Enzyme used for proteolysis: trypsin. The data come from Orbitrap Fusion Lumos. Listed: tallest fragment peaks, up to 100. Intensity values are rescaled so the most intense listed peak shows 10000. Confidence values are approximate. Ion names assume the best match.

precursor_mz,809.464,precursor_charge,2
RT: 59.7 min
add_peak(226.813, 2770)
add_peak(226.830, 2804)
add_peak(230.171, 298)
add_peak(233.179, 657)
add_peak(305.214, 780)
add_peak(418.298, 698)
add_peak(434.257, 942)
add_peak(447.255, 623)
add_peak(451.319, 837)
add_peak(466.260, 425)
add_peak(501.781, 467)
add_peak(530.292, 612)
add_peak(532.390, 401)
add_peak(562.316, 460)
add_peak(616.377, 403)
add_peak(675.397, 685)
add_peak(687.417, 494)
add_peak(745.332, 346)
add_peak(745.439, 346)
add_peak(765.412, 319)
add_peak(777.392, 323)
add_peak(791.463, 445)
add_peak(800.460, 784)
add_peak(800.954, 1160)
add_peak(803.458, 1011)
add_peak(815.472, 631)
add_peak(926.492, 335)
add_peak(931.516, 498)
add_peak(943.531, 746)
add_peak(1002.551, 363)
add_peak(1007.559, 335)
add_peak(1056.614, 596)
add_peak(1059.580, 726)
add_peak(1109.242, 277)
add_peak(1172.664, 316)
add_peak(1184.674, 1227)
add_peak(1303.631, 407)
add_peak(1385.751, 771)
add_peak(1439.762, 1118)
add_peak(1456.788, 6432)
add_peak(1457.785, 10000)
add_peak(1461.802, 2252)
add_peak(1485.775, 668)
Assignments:
305.21 → whole tag
434.26 → b1
562.32 → b2
616.38 → y6
675.40 → b3
687.42 → y7
800.46 → parent-H2O++
800.95 → parent-NH3++
803.46 → b4
815.47 → y8
931.52 → b5
943.53 → y9
1002.55 → b6
1056.61 → y10
1059.58 → b7
1172.66 → b8
1184.67 → y11
Peptide call: [+304.2071]-EQLQQAGLALSR 0.99
Modifications: a TMTpro tag on the N-terminus
Formula: C63[13C]7H121N19[15N]2O22
Matched intensity: 25%
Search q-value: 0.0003